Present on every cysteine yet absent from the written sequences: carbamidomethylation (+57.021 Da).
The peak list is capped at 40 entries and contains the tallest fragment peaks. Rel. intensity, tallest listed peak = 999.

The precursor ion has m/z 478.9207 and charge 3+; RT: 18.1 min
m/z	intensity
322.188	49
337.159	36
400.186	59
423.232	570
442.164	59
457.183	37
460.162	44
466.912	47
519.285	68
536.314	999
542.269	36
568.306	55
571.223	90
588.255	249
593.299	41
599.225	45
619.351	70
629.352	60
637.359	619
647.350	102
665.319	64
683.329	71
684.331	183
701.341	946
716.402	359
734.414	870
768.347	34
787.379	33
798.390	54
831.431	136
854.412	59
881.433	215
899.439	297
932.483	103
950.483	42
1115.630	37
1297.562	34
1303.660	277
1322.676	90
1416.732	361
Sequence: IKNETDPTLTFR, 99%
PTMs: none; Calculated mass: 1433.7514 Da; Precursor error: -7.8 ppm; Explained intensity: 77%; Source protein: Succinate dehydrogenase [ubiquinone] iron-sulfur subunit, mitochondrial (PDIGIT_LOCUS14779, A0A9W4USW5); Residues: 116-127
Fragment assignments: y2 (322.19), y3 (423.23), y4 (536.31), y5 (637.36), y6 (734.41), y8 (950.48), b6 (701.34), b7 (798.39), b8 (899.44), y4-NH3 (519.29), y5-H2O (619.35), y6-H2O (716.40), y7-H2O (831.43), y8-H2O (932.48), y11-H2O (1303.66), b5-H2O (568.31), b6-H2O (683.33), b8-H2O (881.43), int. NETD (460.16)

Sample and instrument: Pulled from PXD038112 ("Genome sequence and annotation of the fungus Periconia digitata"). Derived from Periconia digitata. The sample: strain: Y3 (CNCM I-4278); material: mycelium. The protein sample was treated with trypsin for digestion. Mass spectrometer: timsTOF Pro.